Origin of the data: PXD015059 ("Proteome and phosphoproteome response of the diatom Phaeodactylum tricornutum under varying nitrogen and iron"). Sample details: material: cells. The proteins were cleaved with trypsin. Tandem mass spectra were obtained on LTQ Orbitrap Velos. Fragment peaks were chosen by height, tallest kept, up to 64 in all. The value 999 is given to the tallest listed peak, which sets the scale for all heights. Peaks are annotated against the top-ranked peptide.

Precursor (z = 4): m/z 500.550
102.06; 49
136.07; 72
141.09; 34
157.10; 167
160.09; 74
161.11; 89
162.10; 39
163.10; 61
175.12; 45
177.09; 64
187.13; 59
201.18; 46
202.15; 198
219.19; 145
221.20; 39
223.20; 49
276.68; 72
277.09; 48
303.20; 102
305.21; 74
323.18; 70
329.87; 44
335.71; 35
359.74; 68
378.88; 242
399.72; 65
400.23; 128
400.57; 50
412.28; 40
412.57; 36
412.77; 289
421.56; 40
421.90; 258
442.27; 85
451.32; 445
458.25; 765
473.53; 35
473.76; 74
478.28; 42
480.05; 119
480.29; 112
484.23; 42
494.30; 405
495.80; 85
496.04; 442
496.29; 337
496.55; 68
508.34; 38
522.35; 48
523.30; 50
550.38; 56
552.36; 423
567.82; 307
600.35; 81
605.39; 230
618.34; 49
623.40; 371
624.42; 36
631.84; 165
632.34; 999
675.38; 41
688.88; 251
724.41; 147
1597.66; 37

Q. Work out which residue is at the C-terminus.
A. Lysine [K].

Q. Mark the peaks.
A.
| m/z | ion |
|---|---|
| 451.32 | y1 +K(itraq8) |
| 552.36 | y2 +T |
| 276.68 | y2^2+ |
| 623.40 | y3 +A |
| 412.77 | b2^2+ +(itraq8)-SK(itraq8) |
| 494.30 | b3^2+ +Y |
| 567.82 | b4^2+ +M(ox) |
| 632.34 | b5^2+ +E |
| 688.88 | b6^2+ +L |
| 724.41 | b7^2+ +A |
| 605.39 | y3-H2O |
| 303.20 | y3-H2O^2+ |
| 359.74 | y4-H2O^2+ |
| 496.04 | p-H2O^4+ |
| 496.29 | p-NH3^4+ |
| 102.06 | E immonium |
| 136.07 | Y immonium |

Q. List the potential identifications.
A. (itraq8)-SK(itraq8)YM(ox)ELATK(itraq8) - 99%

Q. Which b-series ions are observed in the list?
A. b2, b3, b4, b5, b6 and b7.

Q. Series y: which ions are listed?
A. y1, y2 and y3.

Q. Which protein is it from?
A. Glutathione transferase (PTTT1_LOCUS31207, A0A8J9SZB9), residues 57 to 65.